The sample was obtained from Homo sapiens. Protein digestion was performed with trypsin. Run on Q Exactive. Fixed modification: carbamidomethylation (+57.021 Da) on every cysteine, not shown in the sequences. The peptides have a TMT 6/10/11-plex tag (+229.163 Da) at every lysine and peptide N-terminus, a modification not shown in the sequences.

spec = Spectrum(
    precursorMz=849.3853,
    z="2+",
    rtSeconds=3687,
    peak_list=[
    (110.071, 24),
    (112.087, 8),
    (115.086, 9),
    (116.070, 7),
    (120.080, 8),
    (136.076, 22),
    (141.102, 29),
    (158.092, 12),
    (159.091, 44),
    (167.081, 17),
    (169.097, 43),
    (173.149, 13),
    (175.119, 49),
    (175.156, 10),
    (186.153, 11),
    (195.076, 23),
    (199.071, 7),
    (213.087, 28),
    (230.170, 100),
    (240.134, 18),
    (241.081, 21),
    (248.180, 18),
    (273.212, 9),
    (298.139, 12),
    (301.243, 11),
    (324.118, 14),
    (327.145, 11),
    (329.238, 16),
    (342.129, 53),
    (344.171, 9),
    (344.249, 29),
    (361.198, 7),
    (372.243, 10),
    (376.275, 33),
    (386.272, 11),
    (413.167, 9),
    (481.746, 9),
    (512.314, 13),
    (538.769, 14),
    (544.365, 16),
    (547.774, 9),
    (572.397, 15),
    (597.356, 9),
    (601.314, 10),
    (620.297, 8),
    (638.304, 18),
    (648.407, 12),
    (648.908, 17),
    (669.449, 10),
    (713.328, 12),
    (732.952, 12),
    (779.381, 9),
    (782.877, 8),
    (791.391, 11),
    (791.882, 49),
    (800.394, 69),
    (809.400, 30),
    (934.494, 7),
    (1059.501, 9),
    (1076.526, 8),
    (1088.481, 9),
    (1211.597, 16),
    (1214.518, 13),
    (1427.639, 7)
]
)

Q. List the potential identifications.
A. RGS(+79.97)FSSENYWR [95%]

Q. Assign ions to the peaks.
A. 175.119 = y1; 361.198 = y2; 638.304 = y4; 1088.481 = y8; 386.272 = b1; 158.092 = y1-NH3; 344.171 = y2-NH3; 1214.518 = y10-H3PO4; 512.314 = b3-H3PO4; 481.746 = b7-H3PO4++; 1076.526 = b8-H3PO4; 538.769 = b8-H3PO4++; 620.297 = b9-H3PO4++; 800.394 = precursor-H3PO4++; 112.087 = Imm-R-NH3; 120.080 = Imm-F; 136.076 = Imm-Y; 159.091 = Imm-W; 230.170 = whole tag

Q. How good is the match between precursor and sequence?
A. m/z calculated: 849.3854. Resulting error: -0.1 ppm.

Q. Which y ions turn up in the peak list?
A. y1, y2, y4 and y8.

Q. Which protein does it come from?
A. RNA demethylase ALKBH5 (ALKBH5, Q6P6C2), residues 359 to 369.